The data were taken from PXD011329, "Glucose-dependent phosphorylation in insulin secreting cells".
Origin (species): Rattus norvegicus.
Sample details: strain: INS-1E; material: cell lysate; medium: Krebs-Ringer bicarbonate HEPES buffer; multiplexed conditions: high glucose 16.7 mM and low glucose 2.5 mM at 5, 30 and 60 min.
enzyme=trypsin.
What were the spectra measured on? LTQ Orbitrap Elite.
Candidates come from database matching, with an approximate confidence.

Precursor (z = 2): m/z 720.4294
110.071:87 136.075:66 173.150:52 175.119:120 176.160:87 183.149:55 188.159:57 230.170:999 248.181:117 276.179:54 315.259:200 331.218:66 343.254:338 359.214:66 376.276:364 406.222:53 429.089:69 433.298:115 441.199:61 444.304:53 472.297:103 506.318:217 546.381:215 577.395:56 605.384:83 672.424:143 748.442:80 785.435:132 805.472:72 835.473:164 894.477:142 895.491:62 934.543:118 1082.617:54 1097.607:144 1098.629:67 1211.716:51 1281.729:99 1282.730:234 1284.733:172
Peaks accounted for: 230.170 [cleaved tag]; 376.276 [y1]; 343.254 [b1]; 506.318 [b2]; 546.381 [y3]; 315.259 [a1]; 835.473 [y6]; 1097.607 [y8]; 894.477 [b6]; 934.543 [y7]; 433.298 [y2]; 605.384 [b3]; 748.442 [y5]; 136.075 [imm(Y)]; 577.395 [a3]
Match: (tmt)-LYVSSDLGK(tmt), 0.99
Modified residues: a TMT 6/10/11-plex tag on the N-terminus and a TMT 6/10/11-plex tag on K9; Molecular formula: C60[13C]8H112N12[15N]2O19; Calculated mass: 1438.8437 Da; Error: +0.4 ppm; Explained intensity: 60%; Bonds covered: 7 of 8; Source protein: Sortilin-related VPS10 domain containing receptor 2 (Sorcs2, D3ZW09); Organism: Rattus norvegicus; Stretches of unproven order: S5-D6